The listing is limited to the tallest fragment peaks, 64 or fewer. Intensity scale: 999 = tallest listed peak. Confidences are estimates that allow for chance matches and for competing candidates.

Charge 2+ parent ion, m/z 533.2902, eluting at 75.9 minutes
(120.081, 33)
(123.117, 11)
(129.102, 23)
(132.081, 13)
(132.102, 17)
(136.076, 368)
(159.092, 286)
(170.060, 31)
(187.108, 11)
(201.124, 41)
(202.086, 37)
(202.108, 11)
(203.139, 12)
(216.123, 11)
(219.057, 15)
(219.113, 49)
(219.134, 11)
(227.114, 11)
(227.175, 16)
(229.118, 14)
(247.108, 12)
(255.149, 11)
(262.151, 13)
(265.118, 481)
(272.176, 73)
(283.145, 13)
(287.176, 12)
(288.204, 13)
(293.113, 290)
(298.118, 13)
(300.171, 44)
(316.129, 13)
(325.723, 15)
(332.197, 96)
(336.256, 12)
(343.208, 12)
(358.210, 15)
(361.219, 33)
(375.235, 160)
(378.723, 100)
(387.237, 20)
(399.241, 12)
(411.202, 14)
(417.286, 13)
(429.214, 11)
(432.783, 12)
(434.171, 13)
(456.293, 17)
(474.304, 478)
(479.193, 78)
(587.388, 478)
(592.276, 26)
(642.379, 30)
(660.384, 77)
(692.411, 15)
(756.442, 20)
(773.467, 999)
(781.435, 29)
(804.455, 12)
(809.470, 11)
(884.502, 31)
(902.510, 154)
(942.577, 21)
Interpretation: YEWLVSRI
Probability correct: 99%
Mods: none; Elemental formula: C51H76N12O13; Monoisotopic mass: 1064.5655 Da; Share of listed intensity explained: 84%; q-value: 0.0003; Species: Homo sapiens; Neutral mass: 1064.566 Da; Stretches of unproven order: none
Peak assignments: 132.102 [y_1] | 136.076 [immonium Y] | 159.092 [immonium W] | 187.108 [internal VS] | 265.118 [a_2] | 272.176 [internal WL-CO] | 288.204 [y_2] | 293.113 [b_2] | 298.118 [internal EW-H2O] | 300.171 [internal WL] | 316.129 [internal EW] | 343.208 [internal VSR] | 358.210 [y_3-NH3] | 375.235 [y_3] | 378.723 [y_6-NH3^2+] | 387.237 [y_6^2+] | 399.241 [internal WLV] | 411.202 [internal EWL-H2O] | 429.214 [internal EWL] | 456.293 [y_4-H2O] | 474.304 [y_4] | 479.193 [b_3] | 587.388 [y_5] | 592.276 [b_4] | 756.442 [y_6-NH3] | 773.467 [y_6] | 884.502 [y_7-H2O] | 902.510 [y_7]

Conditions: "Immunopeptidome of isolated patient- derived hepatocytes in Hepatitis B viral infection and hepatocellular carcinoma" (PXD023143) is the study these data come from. organism=Homo sapiens. The sample: extract: HLA-I bound peptides (immunoprecipitation). Which protease was used? None; the peptides were measured undigested. Instrument = Orbitrap Fusion Lumos; fragmentation = HCD.